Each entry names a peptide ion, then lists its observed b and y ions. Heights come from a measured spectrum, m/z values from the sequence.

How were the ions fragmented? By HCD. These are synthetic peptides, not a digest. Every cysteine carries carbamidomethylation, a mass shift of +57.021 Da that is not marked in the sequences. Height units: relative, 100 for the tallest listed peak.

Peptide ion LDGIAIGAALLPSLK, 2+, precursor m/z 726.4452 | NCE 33
147.1128,2 <y1>
229.1183,14 <b2>
260.1969,4 <y2>
286.1397,71 <b3>
347.2289,3 <y3>
399.2238,9 <b4>
444.2816,100 <y4>
470.2609,22 <b5>
557.3657,15 <y5>
583.3450,2 <b6>
670.4498,7 <y6>
741.4869,11 <y7>
782.4407,2 <b9>
812.5240,9 <y8>
869.5455,55 <y9>
895.5247,1 <b10>
982.6295,23 <y10>
1053.6666,30 <y11>
1223.7722,2 <y13>

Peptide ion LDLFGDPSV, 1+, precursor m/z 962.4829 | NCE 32
205.1183,13 <y2>
229.1183,29 <b2>
302.1711,100 <y3>
342.2024,42 <b3>
417.1980,11 <y4>
474.2195,2 <y5>
489.2708,4 <b4>
546.2922,2 <b5>
621.2878,6 <y6>
661.3192,13 <b6>
734.3719,3 <y7>
845.4039,2 <b8>

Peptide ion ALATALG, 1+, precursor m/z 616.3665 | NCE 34
185.1284,100 <b2>
189.1234,46 <y2>
256.1656,72 <b3>
260.1605,7 <y3>
357.2133,82 <b4>
361.2082,8 <y4>
428.2504,69 <b5>
432.2453,3 <y5>
541.3344,8 <b6>

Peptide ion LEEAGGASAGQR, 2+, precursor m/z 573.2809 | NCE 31
175.1190,5 <y1>
243.1339,88 <b2>
303.1775,2 <y2>
352.1777,2 <y8++>
360.1990,14 <y3>
372.1765,28 <b3>
387.6963,2 <y9++>
431.2361,15 <y4>
443.2137,7 <b4>
452.2176,1 <y10++>
500.2351,2 <b5>
518.2681,39 <y5>
589.3052,15 <y6>
628.2937,1 <b7>
646.3267,31 <y7>
703.3482,100 <y8>
774.3853,66 <y9>
903.4279,72 <y10>
1032.4705,8 <y11>

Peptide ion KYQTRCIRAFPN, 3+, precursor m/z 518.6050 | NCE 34
133.0608,11 <y1>
230.1135,12 <y2>
292.1656,1 <b2>
517.2716,2 <y8++>
567.7955,5 <y9++>
589.3166,1 <b9++>
631.8248,33 <y10++>
662.8508,11 <b10++>
713.3564,100 <y11++>

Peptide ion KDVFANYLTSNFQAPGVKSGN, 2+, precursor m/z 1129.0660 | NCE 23
244.1292,3 <b2>
343.1976,7 <b3>
405.2092,22 <y4>
490.2660,9 <b4>
504.2776,2 <y5>
561.3031,16 <b5>
658.3519,100 <y7>
675.3461,6 <b6>
729.3890,28 <y8>
800.3937,2 <b14++>
838.4094,14 <b7>
857.4476,5 <y9>
926.9650,4 <b17++>
951.4935,20 <b8>
991.0125,6 <b18++>
1004.5160,7 <y10>
1007.5051,3 <y19++>
1034.5286,16 <b19++>
1052.5411,12 <b9>
1063.0393,15 <b20++>
1065.0186,2 <y20++>
1139.5731,5 <b10>
1205.5909,11 <y12>
1253.6161,3 <b11>
1306.6385,11 <y13>
1400.6844,2 <b12>
1419.7227,3 <y14>
1528.7430,1 <b13>

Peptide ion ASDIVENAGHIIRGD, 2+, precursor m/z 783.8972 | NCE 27
134.0448,10 <y1>
159.0764,8 <b2>
274.1034,100 <b3>
347.1674,58 <y3>
387.1874,77 <b4>
460.2514,58 <y4>
486.2558,30 <b5>
541.2729,10 <y10++>
573.3355,30 <y5>
590.8071,22 <y11++>
615.2985,15 <b6>
710.3944,32 <y6>
767.4158,67 <y7>
838.4530,25 <y8>
952.4959,38 <y9>
994.4589,12 <b10>
1081.5385,62 <y10>
1107.5430,12 <b11>
1180.6069,32 <y11>
1220.6270,10 <b12>

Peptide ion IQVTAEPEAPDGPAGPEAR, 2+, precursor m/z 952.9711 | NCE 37
175.1190,6 <y1>
242.1499,61 <b2>
246.1561,12 <y2>
341.2183,9 <b3>
442.2660,2 <b4>
472.2514,5 <y4>
483.7356,1 <y10++>
513.3031,2 <b5>
519.2542,1 <y11++>
529.2729,10 <y5>
600.3100,1 <y6>
642.3457,2 <b6>
697.3628,5 <y7>
754.3842,100 <y8>
869.4112,3 <y9>
966.4639,22 <y10>
1037.5011,13 <y11>
1166.5437,3 <y12>
1263.5964,51 <y13>
1392.6390,5 <y14>
1463.6761,4 <y15>
1564.7238,5 <y16>
1663.7922,2 <y17>

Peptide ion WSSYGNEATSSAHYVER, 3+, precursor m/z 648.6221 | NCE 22
175.1190,2 <y1>
274.1186,23 <b2>
361.1506,3 <b3>
403.2299,1 <y3>
474.7303,3 <y8++>
525.2542,4 <y9++>
560.7727,13 <y10++>
566.2933,3 <y4>
625.2940,7 <y11++>
682.3155,9 <y12++>
703.3522,3 <y5>
710.8262,44 <y13++>
774.3893,2 <y6>
792.3578,29 <y14++>
835.8739,100 <y15++>
879.3899,49 <y16++>
885.3737,1 <b16++>
948.4534,2 <y8>
1049.5011,2 <y9>
1120.5382,2 <y10>